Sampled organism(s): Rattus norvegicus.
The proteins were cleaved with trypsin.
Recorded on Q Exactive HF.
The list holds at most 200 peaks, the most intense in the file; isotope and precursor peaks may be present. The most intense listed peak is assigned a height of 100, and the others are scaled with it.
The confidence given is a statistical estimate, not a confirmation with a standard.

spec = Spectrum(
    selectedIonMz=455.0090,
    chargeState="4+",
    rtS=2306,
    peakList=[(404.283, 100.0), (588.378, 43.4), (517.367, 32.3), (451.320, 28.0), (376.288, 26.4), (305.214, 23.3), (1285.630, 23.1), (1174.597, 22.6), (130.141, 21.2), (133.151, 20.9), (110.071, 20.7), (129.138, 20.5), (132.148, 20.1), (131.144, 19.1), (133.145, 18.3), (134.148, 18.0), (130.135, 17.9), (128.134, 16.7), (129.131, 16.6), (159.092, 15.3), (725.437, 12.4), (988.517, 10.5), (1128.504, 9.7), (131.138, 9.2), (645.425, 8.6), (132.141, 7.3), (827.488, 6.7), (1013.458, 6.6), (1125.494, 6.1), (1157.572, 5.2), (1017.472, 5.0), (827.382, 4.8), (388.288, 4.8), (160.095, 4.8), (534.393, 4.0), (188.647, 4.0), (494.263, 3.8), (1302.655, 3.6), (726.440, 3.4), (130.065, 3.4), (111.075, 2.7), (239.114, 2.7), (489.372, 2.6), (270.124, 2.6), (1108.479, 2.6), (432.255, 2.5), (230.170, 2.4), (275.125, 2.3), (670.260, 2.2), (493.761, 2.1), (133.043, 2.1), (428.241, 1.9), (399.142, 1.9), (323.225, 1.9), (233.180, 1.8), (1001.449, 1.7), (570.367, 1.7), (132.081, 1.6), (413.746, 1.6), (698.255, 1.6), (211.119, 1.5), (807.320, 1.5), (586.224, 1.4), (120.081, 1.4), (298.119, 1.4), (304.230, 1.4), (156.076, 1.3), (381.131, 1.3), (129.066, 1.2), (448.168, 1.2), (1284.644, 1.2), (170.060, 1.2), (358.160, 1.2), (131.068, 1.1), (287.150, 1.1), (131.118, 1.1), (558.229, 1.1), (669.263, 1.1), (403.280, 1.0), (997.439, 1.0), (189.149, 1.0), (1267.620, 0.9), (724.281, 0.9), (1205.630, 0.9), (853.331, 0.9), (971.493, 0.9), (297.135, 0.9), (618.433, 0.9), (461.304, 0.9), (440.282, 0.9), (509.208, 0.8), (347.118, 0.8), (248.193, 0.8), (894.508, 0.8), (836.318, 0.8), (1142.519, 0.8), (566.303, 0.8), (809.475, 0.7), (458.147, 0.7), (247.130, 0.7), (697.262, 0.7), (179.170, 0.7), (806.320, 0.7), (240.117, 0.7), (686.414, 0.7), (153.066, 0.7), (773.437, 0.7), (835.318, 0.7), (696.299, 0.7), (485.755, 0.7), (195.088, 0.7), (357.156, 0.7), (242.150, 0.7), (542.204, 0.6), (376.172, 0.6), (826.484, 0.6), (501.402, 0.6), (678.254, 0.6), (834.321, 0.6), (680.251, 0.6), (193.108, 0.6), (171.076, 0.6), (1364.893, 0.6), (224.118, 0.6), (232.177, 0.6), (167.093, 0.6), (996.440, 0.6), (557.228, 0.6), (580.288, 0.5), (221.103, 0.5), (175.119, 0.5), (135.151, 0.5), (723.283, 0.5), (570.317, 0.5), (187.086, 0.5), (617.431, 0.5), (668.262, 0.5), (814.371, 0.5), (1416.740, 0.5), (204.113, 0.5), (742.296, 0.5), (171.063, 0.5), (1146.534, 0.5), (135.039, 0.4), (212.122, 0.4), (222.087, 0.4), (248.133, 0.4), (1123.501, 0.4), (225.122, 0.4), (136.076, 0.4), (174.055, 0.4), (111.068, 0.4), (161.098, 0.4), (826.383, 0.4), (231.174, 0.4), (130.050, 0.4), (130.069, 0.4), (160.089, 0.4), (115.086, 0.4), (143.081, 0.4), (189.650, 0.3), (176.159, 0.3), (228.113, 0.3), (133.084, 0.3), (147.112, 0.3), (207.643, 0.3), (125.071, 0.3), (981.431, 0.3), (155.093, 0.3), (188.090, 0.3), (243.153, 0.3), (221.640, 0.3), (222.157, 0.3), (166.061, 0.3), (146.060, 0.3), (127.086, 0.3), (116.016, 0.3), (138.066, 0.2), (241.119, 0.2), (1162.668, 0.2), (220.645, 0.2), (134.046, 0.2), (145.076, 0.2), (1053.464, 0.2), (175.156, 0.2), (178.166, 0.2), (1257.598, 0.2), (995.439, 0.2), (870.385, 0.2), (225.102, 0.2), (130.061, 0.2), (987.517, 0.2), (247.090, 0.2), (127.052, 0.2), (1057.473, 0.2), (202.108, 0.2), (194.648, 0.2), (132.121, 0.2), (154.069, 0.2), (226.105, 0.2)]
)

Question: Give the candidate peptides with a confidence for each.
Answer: (tmtpro)-VIQWC(cam)THHK(tmtpro) (99%)

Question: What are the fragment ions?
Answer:
- immonium H, 110.071
- immonium H 13C, 111.075
- reporter ion, 128.134
- reporter ion, 129.131
- reporter ion, 129.138
- reporter ion, 130.135
- reporter ion, 130.141
- reporter ion, 131.138
- reporter ion, 131.144
- reporter ion, 132.141
- reporter ion, 132.148
- immonium C(cam), 133.043
- reporter ion, 133.145
- reporter ion, 133.151
- reporter ion, 134.148
- reporter ion, 135.151
- immonium W, 159.092
- immonium W 13C, 160.095
- immonium W 13C2, 161.098
- int TH-CO, 211.119
- int TH-CO 13C, 212.122
- int TH-H2O, 221.103
- int TH, 239.114
- int TH 13C, 240.117
- int TH 13C2, 241.119
- int IQ, 242.150
- int HH-CO, 247.130
- int HH, 275.125
- whole tag, 305.214
- int WC(cam), 347.118
- int THH-H2O, 358.160
- int THH, 376.172
- a1, 376.288
- int C(cam)TH-H2O, 381.131
- int C(cam)TH, 399.142
- b1, 404.283
- y4++, 413.746
- int WC(cam)T, 448.168
- y1, 451.320
- a2, 489.372
- y5++, 493.761
- b2, 517.367
- y2-H2O, 570.367
- y2, 588.378
- a3, 617.431
- b3, 645.425
- y3, 725.437
- y3 13C, 726.440
- y4, 826.484

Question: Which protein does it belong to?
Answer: S-phase kinase-associated protein 1 (Skp1, Q6PEC4), residues 58 to 66 (other genes whose proteins hold it: 1).

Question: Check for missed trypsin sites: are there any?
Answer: Missed sites: 0.

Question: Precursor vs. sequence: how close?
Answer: The error is +0.3 ppm relative to the theoretical m/z of 455.0089.

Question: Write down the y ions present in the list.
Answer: y1, y2, y3, y4 and y5.